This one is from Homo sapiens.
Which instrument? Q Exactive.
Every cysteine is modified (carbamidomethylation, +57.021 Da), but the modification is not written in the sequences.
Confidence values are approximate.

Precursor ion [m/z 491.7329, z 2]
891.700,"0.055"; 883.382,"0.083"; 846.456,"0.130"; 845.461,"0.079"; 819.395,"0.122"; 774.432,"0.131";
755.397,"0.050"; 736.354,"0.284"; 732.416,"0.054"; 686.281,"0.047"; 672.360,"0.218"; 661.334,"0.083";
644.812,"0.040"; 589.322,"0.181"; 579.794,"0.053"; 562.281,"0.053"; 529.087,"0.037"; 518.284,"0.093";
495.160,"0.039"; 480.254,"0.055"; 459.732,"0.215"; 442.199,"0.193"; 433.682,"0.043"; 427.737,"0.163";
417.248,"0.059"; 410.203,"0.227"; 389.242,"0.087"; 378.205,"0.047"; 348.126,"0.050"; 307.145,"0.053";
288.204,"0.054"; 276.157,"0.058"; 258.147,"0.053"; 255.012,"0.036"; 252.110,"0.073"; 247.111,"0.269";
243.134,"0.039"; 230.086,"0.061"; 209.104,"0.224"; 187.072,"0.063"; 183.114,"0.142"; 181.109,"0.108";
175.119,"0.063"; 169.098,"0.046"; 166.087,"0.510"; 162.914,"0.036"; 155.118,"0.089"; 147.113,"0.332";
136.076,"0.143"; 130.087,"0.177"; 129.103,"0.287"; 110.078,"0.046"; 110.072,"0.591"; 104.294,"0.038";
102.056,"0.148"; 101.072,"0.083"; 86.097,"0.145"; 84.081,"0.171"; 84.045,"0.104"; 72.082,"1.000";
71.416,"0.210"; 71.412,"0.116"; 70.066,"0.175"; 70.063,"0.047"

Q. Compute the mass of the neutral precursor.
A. The m/z less the proton mass (1.00728), all multiplied by 2, is 981.451 Da.

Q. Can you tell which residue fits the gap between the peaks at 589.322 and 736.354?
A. The gap is 147.032, which matches methionine (M) with oxidation, residue mass 147.035.

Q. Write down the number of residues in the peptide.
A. 8 residues long.

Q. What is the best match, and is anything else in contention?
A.
1. VM[Oxidation]M[Oxidation]AELEK (prob. 99%)

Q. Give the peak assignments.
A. immonium V 72.082; immonium E-H2O 84.045; immonium K-NH3 84.081; immonium L/I 86.097; immonium E 102.056; y1-H2O 129.103; y1-NH3 130.087; y1 147.113; b2-CH4SO 183.114; b2 247.111; y2-H2O 258.147; y2 276.157; M[Oxidation]AE internal 348.126; y3 389.242; y7-CH4SO²⁺ 410.203; y7-NH3²⁺ 433.682; y7²⁺ 442.199; prec-CH4SO²⁺ 459.732; M[Oxidation]M[Oxidation]AE internal 495.160; y4 518.284; y5 589.322; y6-CH4SO 672.360; y6 736.354; y7-CH4SO 819.395; y7 883.382

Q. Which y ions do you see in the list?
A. y1, y2, y3, y4, y5, y6 and y7.

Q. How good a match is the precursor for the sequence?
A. Against the calculated m/z of 491.7328, the error is +0.1 ppm.